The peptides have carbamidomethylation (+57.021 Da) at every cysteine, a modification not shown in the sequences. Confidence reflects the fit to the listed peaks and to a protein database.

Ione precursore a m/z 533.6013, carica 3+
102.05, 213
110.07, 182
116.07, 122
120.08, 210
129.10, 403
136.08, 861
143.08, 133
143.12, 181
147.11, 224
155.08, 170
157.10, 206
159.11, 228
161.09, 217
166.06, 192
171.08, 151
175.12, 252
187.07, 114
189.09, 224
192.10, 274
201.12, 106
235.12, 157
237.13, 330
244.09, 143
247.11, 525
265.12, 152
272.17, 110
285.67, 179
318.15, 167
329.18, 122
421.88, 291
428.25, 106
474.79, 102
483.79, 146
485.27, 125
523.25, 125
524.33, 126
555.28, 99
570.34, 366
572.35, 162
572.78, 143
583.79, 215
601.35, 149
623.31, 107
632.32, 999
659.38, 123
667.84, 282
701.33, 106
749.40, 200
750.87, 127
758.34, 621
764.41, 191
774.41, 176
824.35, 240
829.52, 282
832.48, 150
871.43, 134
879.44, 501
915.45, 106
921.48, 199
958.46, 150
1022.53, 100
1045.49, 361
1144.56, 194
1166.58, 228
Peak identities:
y1	175.12
y5	659.38
y6	774.41
y7	921.48
y8	1022.53
y9^2	555.28
y10	1166.58
y10^2	583.79
y11^2	632.32
y11^3	421.88
y12^2	667.84
b2	265.12
y11-H2O^2	623.31
b2-H2O	247.11
b3-H2O	318.15
ENLK internal	485.27
imm E	102.05
imm F	120.08
imm Y	136.08
Possible peptides:
- YTAPGSTFDENLKR (90%)
Precursor mass error: +5.3 ppm
Explained intensity: 37%
Neutral mass: 1597.782 Da
Order not fixed by the main ion series: Y1-T2, E10-K13
Apparently also in the isolation window: VGEGIVSSIGSSENHK (3+, m/z 533.94): y1 147.11, b2 157.10, y7 758.34, y8 871.43, y9 958.46, y10 1045.49, y11 1144.56

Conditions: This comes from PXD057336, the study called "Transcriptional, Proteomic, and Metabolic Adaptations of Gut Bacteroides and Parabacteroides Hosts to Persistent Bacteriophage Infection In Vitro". The enzyme used for digestion was trypsin. Precursors were fragmented using HCD; instrument: Orbitrap Exploris 480.